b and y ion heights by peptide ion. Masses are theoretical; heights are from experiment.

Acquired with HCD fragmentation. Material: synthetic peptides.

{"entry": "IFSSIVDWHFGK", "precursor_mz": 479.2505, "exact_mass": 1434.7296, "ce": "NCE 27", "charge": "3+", "ms2": [[147.113, 190, "y1"], [204.134, 210, "y2"], [261.160, 810, "b2"], [337.674, 160, "y5^2"], [348.192, 170, "b3"], [351.203, 280, "y3"], [444.722, 130, "y7^2"], [488.262, 230, "y4"], [501.264, 200, "y8^2"], [544.780, 290, "y9^2"], [588.296, 800, "y10^2"], [661.830, 350, "y11^2"], [674.341, 380, "y5"], [789.368, 930, "y6"], [888.436, 1000, "y7"], [1001.520, 150, "y8"], [1088.552, 130, "y9"]]}

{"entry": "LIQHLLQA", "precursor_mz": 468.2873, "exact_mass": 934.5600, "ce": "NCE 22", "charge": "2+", "ms2": [[218.114, 410, "y2"], [227.175, 330, "b2"], [303.192, 30, "b5^2"], [331.198, 60, "y3"], [355.234, 70, "b3"], [359.734, 190, "b6^2"], [423.763, 690, "b7^2"], [492.293, 130, "b4"], [581.341, 40, "y5"], [605.377, 360, "b5"], [709.399, 320, "y6"], [718.461, 1000, "b6"], [822.483, 70, "y7"], [846.520, 120, "b7"]]}

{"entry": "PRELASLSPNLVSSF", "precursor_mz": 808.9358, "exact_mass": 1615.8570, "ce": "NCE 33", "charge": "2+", "ms2": [[166.086, 490, "y1"], [253.118, 460, "y2"], [254.161, 80, "b2"], [340.150, 140, "y3"], [383.204, 40, "b3"], [384.224, 80, "b7^2"], [427.740, 100, "b8^2"], [439.219, 30, "y4"], [476.267, 140, "b9^2"], [496.288, 100, "b4"], [533.288, 600, "b10^2"], [567.325, 290, "b5"], [589.830, 540, "b11^2"], [639.364, 70, "b12^2"], [654.357, 130, "b6"], [763.398, 80, "y7"], [767.441, 420, "b7"], [854.473, 1000, "b8"], [1065.569, 680, "b10"], [1178.653, 330, "b11"], [1277.721, 200, "b12"], [1364.753, 30, "b13"]]}

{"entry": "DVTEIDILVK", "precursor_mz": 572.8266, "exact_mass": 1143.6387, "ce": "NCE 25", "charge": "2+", "ms2": [[147.113, 80, "y1"], [215.103, 490, "b2"], [246.181, 40, "y2"], [316.150, 120, "b3"], [359.265, 60, "y3"], [445.193, 60, "b4"], [465.779, 390, "y8^2"], [472.349, 50, "y4"], [558.277, 20, "b5"], [587.376, 170, "y5"], [673.304, 20, "b6"], [700.460, 430, "y6"], [786.388, 20, "b7"], [829.503, 290, "y7"], [899.472, 20, "b8"], [930.551, 1000, "y8"]]}

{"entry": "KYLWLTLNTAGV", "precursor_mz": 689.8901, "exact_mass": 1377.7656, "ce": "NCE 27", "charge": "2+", "ms2": [[118.086, 320, "y1"], [175.108, 1000, "y2"], [246.145, 290, "y3"], [405.250, 370, "b3"], [461.235, 130, "y5"], [567.321, 610, "b9^2"], [591.329, 690, "b4"], [704.413, 490, "b5"], [805.461, 260, "b6"], [918.545, 410, "b7"], [1032.588, 410, "b8"], [1133.635, 370, "b9"], [1204.672, 470, "b10"]]}

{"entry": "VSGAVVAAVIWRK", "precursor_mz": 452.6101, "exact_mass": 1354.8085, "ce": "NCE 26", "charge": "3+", "ms2": [[147.113, 270, "y1"], [187.108, 250, "b2"], [244.129, 50, "b3"], [315.166, 170, "b4"], [414.235, 80, "b5"], [471.798, 200, "y8^2"], [489.293, 80, "y3"], [521.332, 110, "y9^2"], [556.851, 60, "y10^2"], [585.361, 710, "y11^2"], [602.377, 100, "y4"], [628.877, 1000, "y12^2"], [701.446, 80, "y5"], [772.483, 150, "y6"], [843.520, 290, "y7"], [942.588, 180, "y8"]]}

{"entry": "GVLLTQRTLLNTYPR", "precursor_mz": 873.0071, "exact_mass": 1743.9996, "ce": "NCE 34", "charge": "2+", "ms2": [[157.097, 230, "b2"], [175.119, 586, "y1"], [270.181, 1000, "b3"], [272.172, 448, "y2"], [383.265, 92, "b4"], [435.235, 172, "y3"], [536.283, 172, "y4"], [650.326, 184, "y5"], [763.410, 287, "y6"], [768.473, 218, "b7"], [876.494, 276, "y7"], [977.541, 540, "y8"], [1095.688, 264, "b10"], [1209.731, 126, "b11"], [1310.779, 195, "b12"], [1473.842, 299, "b13"], [1588.917, 184, "y13"]]}

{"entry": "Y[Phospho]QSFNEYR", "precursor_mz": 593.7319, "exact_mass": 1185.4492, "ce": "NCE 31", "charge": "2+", "ms2": [[175.119, 140, "y1"], [338.182, 190, "y2"], [372.096, 190, "b2"], [459.128, 30, "b3"], [467.225, 80, "y3"], [581.268, 200, "y4"], [728.336, 250, "y5"], [815.368, 1000, "y6"]]}

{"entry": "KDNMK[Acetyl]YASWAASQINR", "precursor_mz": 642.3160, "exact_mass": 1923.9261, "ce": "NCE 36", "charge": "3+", "ms2": [[175.119, 190, "y1"], [244.129, 20, "b2"], [289.162, 130, "y2"], [309.172, 20, "y5^2"], [330.163, 50, "b5^2"], [358.172, 30, "b3"], [402.246, 200, "y3"], [411.694, 20, "b6^2"], [489.213, 60, "b4"], [530.305, 160, "y4"], [617.337, 660, "y5"], [659.318, 280, "b5"], [688.374, 1000, "y6"], [759.411, 830, "y7"], [822.381, 210, "b6"], [893.419, 190, "b7"], [945.490, 190, "y8"], [980.451, 280, "b8"], [1032.522, 170, "y9"], [1103.559, 20, "y10"], [1166.530, 30, "b9"]]}

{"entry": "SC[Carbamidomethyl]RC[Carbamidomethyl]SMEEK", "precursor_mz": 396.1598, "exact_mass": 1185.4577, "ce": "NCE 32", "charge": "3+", "ms2": [[147.113, 1000, "y1"], [202.589, 40, "b3^2"], [248.070, 130, "b2"], [276.155, 450, "y2"], [282.604, 60, "b4^2"], [404.171, 210, "b3"], [405.198, 240, "y3"], [470.205, 170, "y7^2"], [536.238, 290, "y4"], [550.220, 420, "y8^2"], [564.202, 200, "b4"], [651.234, 260, "b5"], [782.274, 60, "b6"], [911.317, 50, "b7"]]}

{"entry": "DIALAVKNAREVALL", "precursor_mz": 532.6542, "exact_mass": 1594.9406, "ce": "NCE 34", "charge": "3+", "ms2": [[132.102, 960, "y1"], [229.118, 770, "b2"], [245.186, 240, "y2"], [300.155, 1000, "b3"], [413.239, 290, "b4"], [484.277, 300, "b5"], [507.309, 50, "y9^2"], [526.814, 330, "b10^2"], [556.843, 30, "y10^2"], [583.345, 140, "b6"], [591.336, 240, "b11^2"], [592.362, 70, "y11^2"], [640.870, 250, "b12^2"], [648.904, 70, "y12^2"], [676.388, 630, "b13^2"], [684.422, 330, "y13^2"], [700.435, 10, "y6"], [732.930, 130, "b14^2"], [771.472, 50, "y7"], [885.515, 160, "y8"], [896.520, 20, "b9"], [1013.610, 150, "y9"], [1052.621, 370, "b10"], [1112.679, 50, "y10"], [1181.664, 10, "b11"], [1183.716, 50, "y11"], [1280.732, 10, "b12"], [1351.769, 60, "b13"]]}

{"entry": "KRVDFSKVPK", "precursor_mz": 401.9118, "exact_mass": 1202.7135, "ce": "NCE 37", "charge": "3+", "ms2": [[147.113, 279, "y1"], [244.166, 1000, "y2"], [343.234, 115, "y3"], [431.251, 98, "b7^2"], [499.299, 476, "b4"], [646.367, 98, "b5"], [733.399, 246, "b6"], [861.494, 164, "b7"]]}

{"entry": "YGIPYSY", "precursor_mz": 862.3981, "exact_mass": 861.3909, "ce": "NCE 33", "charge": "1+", "ms2": [[182.081, 80, "y1"], [221.092, 120, "b2"], [269.113, 360, "y2"], [334.176, 50, "b3"], [431.229, 40, "b4"], [432.177, 220, "y3"], [529.229, 1000, "y4"], [642.313, 40, "y5"]]}

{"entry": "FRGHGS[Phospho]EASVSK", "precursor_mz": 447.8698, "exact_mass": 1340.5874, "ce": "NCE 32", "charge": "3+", "ms2": [[147.113, 880, "y1"], [234.145, 1000, "y2"], [249.632, 620, "b4^2"], [278.143, 390, "b5^2"], [304.177, 90, "b2"], [333.213, 160, "y3"], [361.198, 60, "b3"], [361.642, 50, "b6^2"], [420.245, 370, "y4"], [426.163, 220, "b7^2"], [461.682, 420, "b8^2"], [491.206, 80, "y9^2"], [491.282, 450, "y5"], [498.257, 560, "b4"], [505.198, 270, "b9^2"], [555.279, 190, "b5"], [620.325, 150, "y6"], [922.357, 40, "b8"], [1009.389, 30, "b9"]]}